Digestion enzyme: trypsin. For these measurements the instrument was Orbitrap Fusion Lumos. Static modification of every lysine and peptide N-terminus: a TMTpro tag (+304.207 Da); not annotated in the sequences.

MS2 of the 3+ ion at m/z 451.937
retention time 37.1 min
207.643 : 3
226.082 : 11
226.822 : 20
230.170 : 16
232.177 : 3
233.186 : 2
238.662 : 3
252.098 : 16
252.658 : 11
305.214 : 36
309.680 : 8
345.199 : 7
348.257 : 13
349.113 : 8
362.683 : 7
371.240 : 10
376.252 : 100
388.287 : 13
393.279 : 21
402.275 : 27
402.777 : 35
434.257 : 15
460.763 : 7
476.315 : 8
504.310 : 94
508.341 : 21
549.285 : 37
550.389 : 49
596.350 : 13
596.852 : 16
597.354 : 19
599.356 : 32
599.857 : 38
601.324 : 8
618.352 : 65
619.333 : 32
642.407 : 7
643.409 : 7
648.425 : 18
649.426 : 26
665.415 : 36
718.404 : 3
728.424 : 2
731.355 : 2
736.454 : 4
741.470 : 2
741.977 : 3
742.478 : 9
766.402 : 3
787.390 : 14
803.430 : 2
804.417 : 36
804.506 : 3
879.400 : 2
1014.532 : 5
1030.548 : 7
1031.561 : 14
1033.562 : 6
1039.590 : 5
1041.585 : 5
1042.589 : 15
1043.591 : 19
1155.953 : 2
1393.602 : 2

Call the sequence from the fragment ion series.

The precursor ion at m/z 451.937 carries charge 3+, so its neutral mass is 1352.789 Da.

Reading the y ions from the C-terminus, with water plus a proton (19.018) as the start:
y2 550.389: +531.371 = a gap, perhaps K(+304.21) + V
y3 665.415: +115.026 = D
y4 736.454: +71.039 = A
Subtracting the last y ion from MH+: 617.34 = a gap (residues unknown)

The b series is read from the N-terminus and starts from a proton (1.007):
b1 376.252: +375.245 = A with the terminal +304.21
b2 504.310: +128.058 = Q
b3 618.352: +114.042 = N
b? 804.417: +186.065 = a gap, perhaps W, or A + D, or E + G
Last b -> MH+ - H2O (whole peptide): 531.37 = a gap, perhaps K(+304.21) + V

These steps get as far as AQNAD{531.371}, leaving the gaps open.

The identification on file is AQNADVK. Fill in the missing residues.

VK(tmtpro) weighs 531.371, for the gap of 531.371.
Peptide mass: 1352.791 Da (calculated).

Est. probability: 98%
Explained peaks: 550.389 y2, 665.415 y3, 736.454 y4, 376.252 b1, 504.310 b2, 618.352 b3, 804.417 b5, 601.324 b3-NH3, 787.390 b5-NH3, 348.257 a1, 476.315 a2, 305.214 intact tag